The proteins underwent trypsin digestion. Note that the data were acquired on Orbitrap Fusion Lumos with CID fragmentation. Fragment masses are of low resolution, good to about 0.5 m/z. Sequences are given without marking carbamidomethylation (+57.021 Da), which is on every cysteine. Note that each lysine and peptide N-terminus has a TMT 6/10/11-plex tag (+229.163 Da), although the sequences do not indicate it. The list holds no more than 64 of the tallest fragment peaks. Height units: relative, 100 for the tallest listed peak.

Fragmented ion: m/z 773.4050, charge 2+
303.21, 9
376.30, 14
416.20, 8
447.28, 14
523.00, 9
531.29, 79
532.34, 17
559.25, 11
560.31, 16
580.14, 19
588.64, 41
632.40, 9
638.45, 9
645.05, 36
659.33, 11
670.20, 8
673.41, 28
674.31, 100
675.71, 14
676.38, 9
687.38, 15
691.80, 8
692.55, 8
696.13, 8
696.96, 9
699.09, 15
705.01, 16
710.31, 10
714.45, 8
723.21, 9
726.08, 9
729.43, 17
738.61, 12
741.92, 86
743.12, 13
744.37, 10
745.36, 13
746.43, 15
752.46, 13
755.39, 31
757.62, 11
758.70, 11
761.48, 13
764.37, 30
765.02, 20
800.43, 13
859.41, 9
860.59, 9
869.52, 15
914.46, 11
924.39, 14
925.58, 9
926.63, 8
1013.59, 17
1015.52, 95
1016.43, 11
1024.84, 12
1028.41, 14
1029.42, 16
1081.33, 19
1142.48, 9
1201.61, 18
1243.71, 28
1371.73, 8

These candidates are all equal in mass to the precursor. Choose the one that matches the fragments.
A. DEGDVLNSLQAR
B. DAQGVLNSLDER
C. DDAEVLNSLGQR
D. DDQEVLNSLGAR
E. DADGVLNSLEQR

DADGVLNSLEQR (E).

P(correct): 0.99
Ion assignments:
ion	m/z
y2	303.21
b2	416.20
b3	531.29
b3+i	532.34
a4	560.31
y5	632.40
a5	659.33
b5	687.38
y6	746.43
precursor-H2O(2+)	764.37
b6	800.43
y7	859.41
b7	914.46
y9	1015.52
y9+i	1016.43
y11	1201.61
b10	1243.71
b11	1371.73